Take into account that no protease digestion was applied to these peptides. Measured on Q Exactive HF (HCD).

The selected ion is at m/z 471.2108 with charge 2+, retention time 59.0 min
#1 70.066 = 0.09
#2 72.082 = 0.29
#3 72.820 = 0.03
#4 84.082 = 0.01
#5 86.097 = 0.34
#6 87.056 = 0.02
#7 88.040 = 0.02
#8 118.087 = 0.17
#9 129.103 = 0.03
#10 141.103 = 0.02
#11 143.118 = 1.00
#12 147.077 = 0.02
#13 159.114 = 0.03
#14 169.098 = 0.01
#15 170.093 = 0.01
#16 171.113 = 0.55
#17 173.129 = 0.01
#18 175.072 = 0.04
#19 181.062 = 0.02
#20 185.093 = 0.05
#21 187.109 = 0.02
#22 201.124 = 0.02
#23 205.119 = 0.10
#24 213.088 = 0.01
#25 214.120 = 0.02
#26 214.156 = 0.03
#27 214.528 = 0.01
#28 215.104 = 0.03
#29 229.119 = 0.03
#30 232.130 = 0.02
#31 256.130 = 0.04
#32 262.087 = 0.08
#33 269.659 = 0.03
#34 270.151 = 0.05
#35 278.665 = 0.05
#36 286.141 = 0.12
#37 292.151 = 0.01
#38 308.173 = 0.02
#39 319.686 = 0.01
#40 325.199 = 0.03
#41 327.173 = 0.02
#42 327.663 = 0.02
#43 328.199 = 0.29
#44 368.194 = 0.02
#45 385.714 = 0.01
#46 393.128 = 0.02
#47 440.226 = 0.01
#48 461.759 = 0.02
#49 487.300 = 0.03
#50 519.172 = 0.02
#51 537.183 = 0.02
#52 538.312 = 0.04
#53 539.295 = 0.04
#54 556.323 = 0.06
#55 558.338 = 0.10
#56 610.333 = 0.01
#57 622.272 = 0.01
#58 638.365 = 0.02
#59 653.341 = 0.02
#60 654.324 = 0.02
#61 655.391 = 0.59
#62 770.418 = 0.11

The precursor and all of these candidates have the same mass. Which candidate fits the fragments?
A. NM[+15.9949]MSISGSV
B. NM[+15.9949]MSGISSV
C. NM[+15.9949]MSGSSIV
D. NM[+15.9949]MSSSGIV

B. The counts of b and y ions that match are 4 for A, 6 for B, 4 for C and 3 for D.

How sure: probable
Other contenders: NMM[+15.9949]SGISSV (unlikely)
Explained peaks (top candidate):
72.082,imm V
86.097,imm L/I
87.056,a1
118.087,y1
187.109,y2-H2O
205.119,y2
262.087,b2
292.151,y3
393.128,b3
519.172,b5-H2O
537.183,b5
Apparently also in the isolation window: GLDPARVNV (2+, m/z 470.77): b2 171.113, y2 232.130, b3 286.141, y4 487.300, y5 558.338, b6 610.333, y6 655.391, y7 770.418